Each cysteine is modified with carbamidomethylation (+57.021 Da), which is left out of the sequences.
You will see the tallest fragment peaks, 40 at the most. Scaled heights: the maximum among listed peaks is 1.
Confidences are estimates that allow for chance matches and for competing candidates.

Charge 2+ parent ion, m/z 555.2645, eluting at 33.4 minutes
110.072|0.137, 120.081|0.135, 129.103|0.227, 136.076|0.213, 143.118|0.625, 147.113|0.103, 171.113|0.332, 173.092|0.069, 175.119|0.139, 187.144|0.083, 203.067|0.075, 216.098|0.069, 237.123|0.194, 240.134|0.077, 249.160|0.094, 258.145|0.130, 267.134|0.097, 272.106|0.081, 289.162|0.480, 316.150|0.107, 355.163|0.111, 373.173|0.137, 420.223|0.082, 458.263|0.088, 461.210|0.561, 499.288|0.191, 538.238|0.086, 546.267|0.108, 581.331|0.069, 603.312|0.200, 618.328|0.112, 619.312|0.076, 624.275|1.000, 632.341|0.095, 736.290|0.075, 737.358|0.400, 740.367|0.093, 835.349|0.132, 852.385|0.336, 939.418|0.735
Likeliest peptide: GLSDLYGDNR
Confidence: firm, 99%
Next best: none
Chemical formula: C46H72N14O18
Error: -0.4 ppm
Protein match: Suppressor of fused homolog (SUFU, Q9UMX1)
Taxon: Homo sapiens
Order not fixed by the main ion series: G1-L2, G7-D8
Interpreted peaks: 175.12 y1, 289.16 y2, 461.21 y4, 624.28 y5, 737.36 y6, 852.39 y7, 939.42 y8, 171.11 b2, 258.15 b3, 373.17 b4, 240.13 b3-H2O, 355.16 b4-H2O, 143.12 a2, 203.07 int(SD), 316.15 int(LSD), 136.08 imm(Y)

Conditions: Sample: Homo sapiens. MS/MS fragmentation: HCD.